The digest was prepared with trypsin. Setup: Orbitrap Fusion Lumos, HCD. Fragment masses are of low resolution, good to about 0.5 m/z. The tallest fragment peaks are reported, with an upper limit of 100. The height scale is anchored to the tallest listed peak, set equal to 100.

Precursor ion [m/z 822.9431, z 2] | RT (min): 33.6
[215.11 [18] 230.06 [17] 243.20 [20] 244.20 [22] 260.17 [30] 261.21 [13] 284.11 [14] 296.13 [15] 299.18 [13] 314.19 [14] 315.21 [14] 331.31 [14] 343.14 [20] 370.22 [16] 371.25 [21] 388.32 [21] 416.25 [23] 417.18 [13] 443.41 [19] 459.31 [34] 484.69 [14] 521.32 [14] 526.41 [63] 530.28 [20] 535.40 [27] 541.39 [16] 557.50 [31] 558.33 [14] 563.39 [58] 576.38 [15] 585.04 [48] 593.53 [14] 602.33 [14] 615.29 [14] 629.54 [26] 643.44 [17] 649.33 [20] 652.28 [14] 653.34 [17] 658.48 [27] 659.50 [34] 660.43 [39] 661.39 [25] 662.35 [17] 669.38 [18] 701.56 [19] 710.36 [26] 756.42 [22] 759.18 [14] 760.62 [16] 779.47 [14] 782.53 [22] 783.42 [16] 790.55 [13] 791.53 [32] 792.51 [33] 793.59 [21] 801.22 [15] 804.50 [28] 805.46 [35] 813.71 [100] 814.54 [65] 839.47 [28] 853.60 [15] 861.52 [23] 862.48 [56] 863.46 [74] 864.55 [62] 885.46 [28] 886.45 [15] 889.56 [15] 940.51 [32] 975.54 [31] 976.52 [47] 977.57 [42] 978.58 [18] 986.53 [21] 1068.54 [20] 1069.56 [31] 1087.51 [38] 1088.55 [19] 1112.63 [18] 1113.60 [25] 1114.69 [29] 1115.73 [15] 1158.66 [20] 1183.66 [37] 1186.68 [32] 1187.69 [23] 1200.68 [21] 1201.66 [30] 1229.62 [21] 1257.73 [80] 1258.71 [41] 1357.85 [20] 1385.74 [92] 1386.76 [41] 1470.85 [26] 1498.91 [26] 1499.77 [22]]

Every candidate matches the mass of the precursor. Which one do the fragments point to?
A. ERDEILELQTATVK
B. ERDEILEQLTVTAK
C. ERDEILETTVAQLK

C fits best. Matches (b and y ions) = 11 for A, 11 for B and 21 for C.

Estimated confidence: confident
Interpreted peaks:
  243.20 y(2)-NH3
  260.17 y(2)
  371.25 y(3)-NH3
  388.32 y(3)
  459.31 y(4)
  530.28 b(4)
  541.39 y(5)-NH3
  615.29 a(5)
  643.44 b(5)
  659.50 y(6)
  756.42 b(6)
  760.62 y(7)
  813.71 prec-H2O²⁺
  885.46 b(7)
  886.45 b(7) isotope
  889.56 y(8)
  986.53 b(8)
  1069.56 b(9)-H2O
  1087.51 b(9)
  1088.55 b(9) isotope
  1115.73 y(10)
  1158.66 a(10)
  1186.68 b(10)
  1187.69 b(10) isotope
  1257.73 b(11)
  1258.71 b(11) isotope
  1385.74 b(12)
  1386.76 b(12) isotope
  1470.85 a(13)
  1498.91 b(13) or y(13)-NH3